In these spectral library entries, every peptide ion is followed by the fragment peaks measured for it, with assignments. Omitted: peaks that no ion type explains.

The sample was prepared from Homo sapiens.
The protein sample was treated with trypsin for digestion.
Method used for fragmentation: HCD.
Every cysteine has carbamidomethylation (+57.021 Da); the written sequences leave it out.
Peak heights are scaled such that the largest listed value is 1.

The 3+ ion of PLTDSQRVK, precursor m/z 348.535
[
129.10 : 1.00 <y1-H2O>
130.09 : 0.67 <y1-NH3>
147.11 : 0.82 <y1>
183.15 : 0.77 <a2>
187.14 : 0.25 <int LT-CO>
189.09 : 0.13 <int TD-CO>
211.14 : 0.22 <b2>
215.14 : 0.13 <int LT>
217.08 : 0.17 <int TD>
309.19 : 0.40 <y5²⁺>
366.70 : 0.18 <y6²⁺>
399.71 : 0.10 <b7²⁺>
402.28 : 0.10 <y3>
408.22 : 0.12 <y7-H2O²⁺>
417.23 : 0.50 <y7²⁺>
427.22 : 0.10 <b4>
473.77 : 0.33 <y8²⁺>
496.24 : 0.22 <b5-H2O>
530.34 : 0.10 <y4>
617.37 : 0.41 <y5>
732.40 : 0.45 <y6>
833.45 : 0.24 <y7>
]
Confidence in the match: 99%

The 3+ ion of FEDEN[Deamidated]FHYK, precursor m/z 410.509
[
102.06 : 0.12 <imm E>
110.07 : 0.13 <imm H>
120.08 : 1.00 <imm F>
129.10 : 0.07 <y1-H2O>
130.09 : 0.05 <y1-NH3>
136.08 : 0.06 <imm Y>
147.11 : 0.08 <y1>
217.08 : 0.10 <int ED-CO>
227.07 : 0.05 <int ED-H2O>
245.08 : 0.06 <int ED>
249.12 : 0.12 <a2>
273.14 : 0.02 <int HY-CO>
277.12 : 0.03 <b2>
285.14 : 0.03 <int FH>
297.65 : 0.02 <y4²⁺>
301.13 : 0.04 <int HY>
310.18 : 0.08 <y2>
355.17 : 0.01 <y5²⁺>
392.15 : 0.02 <b3>
400.16 : 0.03 <int N[Deamidated]FH>
447.24 : 0.07 <y3>
477.20 : 0.02 <y7²⁺>
532.72 : 0.03 <y8-H2O²⁺>
563.23 : 0.02 <int N[Deamidated]FHY>
594.30 : 0.04 <y4>
709.33 : 0.11 <y5>
838.38 : 0.02 <y6>
]
Confidence in the match: 99%